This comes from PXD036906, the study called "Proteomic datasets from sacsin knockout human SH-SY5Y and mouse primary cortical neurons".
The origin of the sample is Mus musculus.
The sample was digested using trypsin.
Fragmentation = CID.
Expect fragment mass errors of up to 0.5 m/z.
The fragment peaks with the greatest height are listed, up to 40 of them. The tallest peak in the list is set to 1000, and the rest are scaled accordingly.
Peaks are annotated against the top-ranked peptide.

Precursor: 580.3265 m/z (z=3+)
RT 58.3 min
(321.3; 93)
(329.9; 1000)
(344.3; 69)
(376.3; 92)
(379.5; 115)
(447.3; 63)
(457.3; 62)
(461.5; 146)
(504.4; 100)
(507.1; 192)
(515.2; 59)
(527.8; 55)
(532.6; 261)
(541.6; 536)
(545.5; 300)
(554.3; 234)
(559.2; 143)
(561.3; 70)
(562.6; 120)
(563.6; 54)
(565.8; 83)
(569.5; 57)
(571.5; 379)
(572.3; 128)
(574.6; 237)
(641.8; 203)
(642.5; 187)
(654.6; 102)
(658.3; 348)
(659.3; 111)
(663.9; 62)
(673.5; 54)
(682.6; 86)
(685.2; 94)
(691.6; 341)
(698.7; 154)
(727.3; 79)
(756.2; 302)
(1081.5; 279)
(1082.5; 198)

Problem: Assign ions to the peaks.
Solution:
y4++	329.9
b10++	541.6
b5+	571.5
y4+	658.3
y12++	756.2
b10+	1081.5
parent-H2O+++	574.6
b5-NH3+	554.3
y10++	641.8
b10+ 13C	1082.5
y8++	507.1
y11++	698.7
b5+ 13C	572.3
y5++	379.5
y4+ 13C	659.3
y12+++	504.4
y1+	376.3
b13++	682.6
b6+	727.3
y3+	561.3
b3+	344.3
y2+	447.3
b4+	457.3
b13-H2O++	673.5

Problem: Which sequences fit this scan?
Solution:
1) DLDINRPGTVPNAK(+229.16) 0.99

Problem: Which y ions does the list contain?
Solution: y1, y2, y3, y4, y5, y8, y10, y11 and y12.